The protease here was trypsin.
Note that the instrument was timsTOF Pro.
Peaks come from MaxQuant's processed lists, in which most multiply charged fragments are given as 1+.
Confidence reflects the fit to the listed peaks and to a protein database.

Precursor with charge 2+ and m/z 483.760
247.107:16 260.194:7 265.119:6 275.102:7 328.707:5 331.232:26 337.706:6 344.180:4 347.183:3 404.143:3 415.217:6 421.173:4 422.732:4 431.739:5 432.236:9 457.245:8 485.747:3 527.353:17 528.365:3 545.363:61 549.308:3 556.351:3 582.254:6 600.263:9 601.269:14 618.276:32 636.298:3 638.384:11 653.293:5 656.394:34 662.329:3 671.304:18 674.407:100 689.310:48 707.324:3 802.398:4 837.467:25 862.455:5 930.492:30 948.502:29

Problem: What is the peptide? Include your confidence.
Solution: EYEK[+86.0368]ALK - 90%

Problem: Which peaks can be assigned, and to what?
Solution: y(2) 260.194, a(2) 265.119, b(2)-H2O 275.102, y(3) 331.232, y(5)++ 337.706, int EK[+86.0368] 344.180, b(3)-H2O 404.143, int EK[+86.0368]A 415.217, y(4)-H2O 527.353, y(4) 545.363, b(4)-H2O 618.276, y(5)-H2O 656.394, y(5) 674.407, b(5)-H2O 689.310, b(5) 707.324, b(6)-H2O 802.398, y(6) 837.467

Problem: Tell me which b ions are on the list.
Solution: b5.

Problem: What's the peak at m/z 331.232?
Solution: What appears at m/z 331.232 is y(3), namely the last 3 residues (ALK), charge 1+.

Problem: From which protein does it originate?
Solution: Mitochondrial fission 1 protein (Fis1, Q9CQ92), residues 86 to 92.

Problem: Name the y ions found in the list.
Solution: y2, y3, y4, y5 and y6.